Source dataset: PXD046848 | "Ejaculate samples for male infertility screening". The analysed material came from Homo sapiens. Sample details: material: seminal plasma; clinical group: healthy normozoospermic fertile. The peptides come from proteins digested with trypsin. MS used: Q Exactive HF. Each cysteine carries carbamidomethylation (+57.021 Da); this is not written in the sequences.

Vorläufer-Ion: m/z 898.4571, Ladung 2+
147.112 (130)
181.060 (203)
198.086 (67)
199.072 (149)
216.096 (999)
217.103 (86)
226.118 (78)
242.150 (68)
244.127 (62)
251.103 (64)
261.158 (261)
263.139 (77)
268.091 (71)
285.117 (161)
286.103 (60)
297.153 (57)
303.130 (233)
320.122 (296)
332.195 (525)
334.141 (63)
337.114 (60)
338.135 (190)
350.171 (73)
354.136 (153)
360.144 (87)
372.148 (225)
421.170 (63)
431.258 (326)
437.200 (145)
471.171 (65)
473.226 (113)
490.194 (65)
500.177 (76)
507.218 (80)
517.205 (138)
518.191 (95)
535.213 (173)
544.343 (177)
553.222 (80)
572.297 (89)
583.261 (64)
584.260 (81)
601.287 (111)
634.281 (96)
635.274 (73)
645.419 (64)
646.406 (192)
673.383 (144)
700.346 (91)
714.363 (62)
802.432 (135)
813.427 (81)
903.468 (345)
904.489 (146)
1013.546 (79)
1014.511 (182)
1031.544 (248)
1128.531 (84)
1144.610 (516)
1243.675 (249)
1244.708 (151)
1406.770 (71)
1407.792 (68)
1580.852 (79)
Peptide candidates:
1) SQSSYVLQTEELVANK, 99%
Elemental formula: C77H126N20O29
Calculated monoisotopic mass: 1794.9000 Da
Intensity explained: 70%
Bond coverage: 14 of 15
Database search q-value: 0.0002
Protein match: Semenogelin-1 (SEMG1, P04279)
Protein's organism: Homo sapiens
Order not fixed by the main ion series: S1-Q2
Fragment annotation:
147.112 (130) y1
181.060 (203) n/a
198.086 (67) b2-H2O
199.072 (149) b2-NH3
216.096 (999) b2
217.103 (86) n/a
226.118 (78) n/a
242.150 (68) internal LQ
244.127 (62) y2-NH3
251.103 (64) internal SY
261.158 (261) y2
263.139 (77) internal YV
268.091 (71) n/a
285.117 (161) b3-H2O
286.103 (60) b3-NH3
297.153 (57) n/a
303.130 (233) b3
320.122 (296) internal SSY-H2O
332.195 (525) y3
334.141 (63) n/a
337.114 (60) n/a
338.135 (190) internal SSY
350.171 (73) internal SYV
354.136 (153) n/a
360.144 (87) n/a
372.148 (225) b4-H2O
421.170 (63) n/a
431.258 (326) y4
437.200 (145) internal SSYV
471.171 (65) n/a
473.226 (113) n/a
490.194 (65) n/a
500.177 (76) n/a
507.218 (80) n/a
517.205 (138) n/a
518.191 (95) n/a
535.213 (173) b5-H2O
544.343 (177) y5
553.222 (80) b5
572.297 (89) n/a
583.261 (64) n/a
584.260 (81) n/a
601.287 (111) n/a
634.281 (96) b6-H2O
635.274 (73) b6-NH3
645.419 (64) n/a
646.406 (192) n/a
673.383 (144) y6
700.346 (91) n/a
714.363 (62) n/a
802.432 (135) y7
813.427 (81) n/a
903.468 (345) y8
904.489 (146) n/a
1013.546 (79) y9-H2O
1014.511 (182) y9-NH3
1031.544 (248) y9
1128.531 (84) n/a
1144.610 (516) y10
1243.675 (249) y11
1244.708 (151) n/a
1406.770 (71) y12
1407.792 (68) n/a
1580.852 (79) n/a